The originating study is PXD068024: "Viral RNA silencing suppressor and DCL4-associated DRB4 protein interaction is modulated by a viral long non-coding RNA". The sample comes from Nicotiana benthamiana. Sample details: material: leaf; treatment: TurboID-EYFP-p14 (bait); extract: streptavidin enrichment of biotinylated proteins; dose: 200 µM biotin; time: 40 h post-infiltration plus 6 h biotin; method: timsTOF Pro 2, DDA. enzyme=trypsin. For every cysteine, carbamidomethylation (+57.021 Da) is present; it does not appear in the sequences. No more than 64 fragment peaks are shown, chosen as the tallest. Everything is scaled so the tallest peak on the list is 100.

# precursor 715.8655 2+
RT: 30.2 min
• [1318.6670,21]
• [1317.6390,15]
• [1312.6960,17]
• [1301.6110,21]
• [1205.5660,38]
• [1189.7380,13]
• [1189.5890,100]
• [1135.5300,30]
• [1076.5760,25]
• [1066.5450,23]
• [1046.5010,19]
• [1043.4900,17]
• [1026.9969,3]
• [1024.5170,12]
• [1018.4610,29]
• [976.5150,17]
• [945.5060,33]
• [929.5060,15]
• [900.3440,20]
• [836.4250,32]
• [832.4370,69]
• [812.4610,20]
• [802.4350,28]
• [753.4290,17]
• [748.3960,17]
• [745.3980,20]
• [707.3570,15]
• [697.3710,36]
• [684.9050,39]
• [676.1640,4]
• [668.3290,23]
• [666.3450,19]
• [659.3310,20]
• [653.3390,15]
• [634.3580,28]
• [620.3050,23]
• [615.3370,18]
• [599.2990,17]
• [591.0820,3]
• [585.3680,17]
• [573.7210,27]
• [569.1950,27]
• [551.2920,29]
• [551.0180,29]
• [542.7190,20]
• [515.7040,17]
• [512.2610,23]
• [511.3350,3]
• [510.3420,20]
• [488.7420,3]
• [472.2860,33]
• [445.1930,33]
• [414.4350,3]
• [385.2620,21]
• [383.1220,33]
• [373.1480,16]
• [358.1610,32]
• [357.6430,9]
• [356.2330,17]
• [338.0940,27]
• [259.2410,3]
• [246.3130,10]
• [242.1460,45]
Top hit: LQDELSCISIPR (prob. 0.99)
Formula: C60H103N17O21S | Calculated monoisotopic mass: 1429.7235 Da | Share of listed intensity explained: 36% | Backbone bonds with an ion: 8 of 11 | Precursor neutral mass: 1429.716 Da
Peak assignments: [(242.1460, "b2"), (358.1610, "internal DEL"), (385.2620, "y3"), (445.1930, "internal DELS"), (472.2860, "y4"), (585.3680, "y5"), (599.2990, "b5"), (659.3310, "y11(2+)"), (668.3290, "b6-H2O"), (707.3570, "p-NH3(2+)"), (745.3980, "y6"), (832.4370, "y7"), (945.5060, "y8"), (1046.5010, "b9"), (1189.5890, "y10"), (1317.6390, "y11")]